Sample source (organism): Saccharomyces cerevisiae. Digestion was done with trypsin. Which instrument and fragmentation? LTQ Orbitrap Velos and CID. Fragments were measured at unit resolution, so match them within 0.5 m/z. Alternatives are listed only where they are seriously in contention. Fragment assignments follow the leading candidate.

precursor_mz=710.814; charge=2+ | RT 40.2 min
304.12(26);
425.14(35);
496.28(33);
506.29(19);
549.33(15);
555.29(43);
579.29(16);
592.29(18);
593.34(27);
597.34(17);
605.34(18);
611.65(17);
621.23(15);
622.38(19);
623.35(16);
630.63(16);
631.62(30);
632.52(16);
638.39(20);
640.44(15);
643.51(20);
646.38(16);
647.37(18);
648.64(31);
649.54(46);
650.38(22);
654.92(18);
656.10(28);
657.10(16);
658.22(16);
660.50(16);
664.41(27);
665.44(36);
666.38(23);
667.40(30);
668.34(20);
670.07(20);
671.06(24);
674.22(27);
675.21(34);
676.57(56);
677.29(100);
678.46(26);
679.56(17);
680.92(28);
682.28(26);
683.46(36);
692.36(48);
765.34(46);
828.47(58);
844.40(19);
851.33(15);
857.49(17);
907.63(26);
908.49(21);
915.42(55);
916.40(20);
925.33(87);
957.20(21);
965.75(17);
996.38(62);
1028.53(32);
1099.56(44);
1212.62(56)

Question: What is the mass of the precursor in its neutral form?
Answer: Taking the proton mass 1.00728 off the m/z and then multiplying by 2 gives 1419.613 Da.

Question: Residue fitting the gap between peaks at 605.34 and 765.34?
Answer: Observed difference: 160.00. Matching residue: cysteine (C) with carbamidomethylation. Residue mass: 160.03.

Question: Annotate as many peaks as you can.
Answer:
605.34 y5
765.34 y6
925.33 y7
996.38 y8
555.29 y9 2+
425.14 b4
496.28 b5

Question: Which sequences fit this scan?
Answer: [Gln->pyro-Glu]-QSILAC[Carbamidomethyl]C[Carbamidomethyl]QESNK, probability 99%

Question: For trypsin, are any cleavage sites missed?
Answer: There are none.

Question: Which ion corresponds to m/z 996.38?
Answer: m/z 996.38 is y8: the last 8 residues (ACCQESNK), charge 1+.